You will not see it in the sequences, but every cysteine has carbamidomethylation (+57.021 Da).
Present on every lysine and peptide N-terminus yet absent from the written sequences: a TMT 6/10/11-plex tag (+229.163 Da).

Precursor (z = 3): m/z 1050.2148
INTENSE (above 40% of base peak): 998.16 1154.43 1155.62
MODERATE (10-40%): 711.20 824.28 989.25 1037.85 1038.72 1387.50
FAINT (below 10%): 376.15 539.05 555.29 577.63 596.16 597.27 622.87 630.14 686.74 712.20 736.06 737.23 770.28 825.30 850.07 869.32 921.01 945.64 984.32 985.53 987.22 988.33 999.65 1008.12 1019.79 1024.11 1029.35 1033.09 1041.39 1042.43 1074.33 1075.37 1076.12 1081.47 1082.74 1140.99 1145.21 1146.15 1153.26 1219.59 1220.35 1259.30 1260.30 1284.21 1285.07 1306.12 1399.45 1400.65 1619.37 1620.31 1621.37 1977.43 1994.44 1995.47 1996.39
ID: VILSQVDGIPCSDYINASYIDGYK 99%
PTMs: only the fixed ones
Molecular formula: C136[13C]8H224N30[15N]2O44S
Calculated mass: 3147.6204 Da
Share of listed intensity explained: 77%
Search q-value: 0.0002
Species: Mus musculus
Measured neutral mass: 3147.623 Da
Peaks accounted for: {"376.15": "y1 +K", "539.05": "y2 +Y", "596.16": "y3 +G", "711.20": "y4 +D", "824.28": "y5 +I", "987.22": "y6 +Y", "1074.33": "y7 +S", "1259.30": "y9 +NA", "998.16": "y15++", "1082.74": "y17++ +GI", "555.29": "b3 +VIL", "770.28": "b5 +SQ", "984.32": "b7 +VD", "1041.39": "b8 +G", "1154.43": "b9 +I", "1037.85": "b17++", "1081.47": "b18++ +S", "1219.59": "b20++ +YI", "1387.50": "b23++ +DGY", "989.25": "y15-NH3++ or y15-H2O++", "597.27": "y3 M+1", "712.20": "y4 M+1", "825.30": "y5 M+1", "988.33": "y6 M+1", "1042.43": "b8 M+1", "1075.37": "y7 M+1", "1155.62": "b9 M+1", "1260.30": "y9 M+1"}

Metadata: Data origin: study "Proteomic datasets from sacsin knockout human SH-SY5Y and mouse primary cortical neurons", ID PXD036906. The sample was prepared from Mus musculus. Proteins were proteolysed with trypsin. Fragmentation method: CID. Fragment tolerance: 0.5 m/z.